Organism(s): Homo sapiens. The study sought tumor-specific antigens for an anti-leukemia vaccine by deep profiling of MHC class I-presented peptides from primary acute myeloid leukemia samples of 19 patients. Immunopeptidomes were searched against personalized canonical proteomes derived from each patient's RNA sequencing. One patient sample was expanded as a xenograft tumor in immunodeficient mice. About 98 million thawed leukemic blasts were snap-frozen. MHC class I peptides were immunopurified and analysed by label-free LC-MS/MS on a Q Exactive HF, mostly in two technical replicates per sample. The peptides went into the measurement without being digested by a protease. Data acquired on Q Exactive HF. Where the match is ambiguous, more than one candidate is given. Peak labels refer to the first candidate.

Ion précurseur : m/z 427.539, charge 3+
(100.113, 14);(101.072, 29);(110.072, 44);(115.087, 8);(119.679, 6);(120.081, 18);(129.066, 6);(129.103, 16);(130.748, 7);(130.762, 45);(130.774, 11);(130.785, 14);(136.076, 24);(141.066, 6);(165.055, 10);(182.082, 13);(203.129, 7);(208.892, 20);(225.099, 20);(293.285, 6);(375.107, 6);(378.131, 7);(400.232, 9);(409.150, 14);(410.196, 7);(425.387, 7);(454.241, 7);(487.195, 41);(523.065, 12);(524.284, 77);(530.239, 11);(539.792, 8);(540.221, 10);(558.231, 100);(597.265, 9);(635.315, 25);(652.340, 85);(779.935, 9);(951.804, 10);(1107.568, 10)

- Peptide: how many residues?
  Residue count: 11.

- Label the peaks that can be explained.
  182.082 y1, 524.284 y4, 652.340 y5, 225.099 b2, 487.195 b4, 558.231 b5, 635.315 y5-NH3, 540.221 b5-H2O, 530.239 a5, 101.072 imm Q, 110.072 imm H, 120.081 imm F, 136.076 imm Y

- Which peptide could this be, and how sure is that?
  HSFDAAQSRVY [99%]

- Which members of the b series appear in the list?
  b2, b4 and b5.

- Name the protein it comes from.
  Regulator of G-protein signaling 18 (RGS18, Q9NS28), residues 171 to 181.